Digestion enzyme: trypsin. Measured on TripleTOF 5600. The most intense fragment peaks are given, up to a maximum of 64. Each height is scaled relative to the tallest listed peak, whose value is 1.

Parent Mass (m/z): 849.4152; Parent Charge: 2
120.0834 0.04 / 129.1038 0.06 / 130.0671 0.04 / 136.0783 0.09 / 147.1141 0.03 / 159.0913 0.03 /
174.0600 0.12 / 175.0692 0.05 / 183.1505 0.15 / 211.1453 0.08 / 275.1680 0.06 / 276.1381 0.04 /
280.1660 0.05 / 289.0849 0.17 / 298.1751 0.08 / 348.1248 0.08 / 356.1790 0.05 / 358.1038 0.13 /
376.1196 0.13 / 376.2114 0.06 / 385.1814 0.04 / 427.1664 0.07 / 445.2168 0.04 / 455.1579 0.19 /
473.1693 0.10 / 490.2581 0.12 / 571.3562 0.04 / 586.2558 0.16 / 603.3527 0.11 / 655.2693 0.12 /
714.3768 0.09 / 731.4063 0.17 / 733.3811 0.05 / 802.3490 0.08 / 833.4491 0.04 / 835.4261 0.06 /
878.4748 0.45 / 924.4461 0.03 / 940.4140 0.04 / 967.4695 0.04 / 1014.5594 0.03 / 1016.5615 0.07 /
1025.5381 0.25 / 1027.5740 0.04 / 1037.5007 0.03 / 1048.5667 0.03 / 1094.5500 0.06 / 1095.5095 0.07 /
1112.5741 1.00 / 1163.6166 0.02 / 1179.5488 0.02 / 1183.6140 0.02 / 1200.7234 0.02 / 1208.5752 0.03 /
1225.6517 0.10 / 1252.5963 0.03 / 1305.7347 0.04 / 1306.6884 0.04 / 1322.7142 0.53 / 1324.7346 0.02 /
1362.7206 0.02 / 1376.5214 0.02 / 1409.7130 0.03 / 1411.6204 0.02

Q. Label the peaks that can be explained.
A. {"y1 +K": 147.11, "y3 +GA": 275.17, "y5 +NT": 490.26, "y6 +L": 603.35, "y7 +Q": 731.41, "y8 +F": 878.47, "y9 +F": 1025.54, "y10 +S": 1112.57, "y11 +I": 1225.65, "y12 +P": 1322.71, "b1 +(ac)-M": 174.06, "b2 +D": 289.08, "b3 +S": 376.12, "b4 +P": 473.17, "b5 +I": 586.26, "b10": 1208.58, "y1-H2O": 129.10, "y7-NH3": 714.38, "y10-H2O": 1094.55, "b3-H2O": 358.10, "b4-H2O": 455.16, "b6-H2O": 655.27, "b7-H2O": 802.35, "a3": 348.12, "internal PI-CO": 183.15, "internal PI": 211.15, "internal SPI-H2O": 280.17, "internal SPI": 298.18, "imm(F)": 120.08}

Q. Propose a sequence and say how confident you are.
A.
- (ac)-MDSPISFFQLNTGAK	99%

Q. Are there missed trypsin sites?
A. It has none.

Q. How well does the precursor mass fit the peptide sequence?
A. Against the calculated m/z of 849.4138, the error is +1.6 ppm.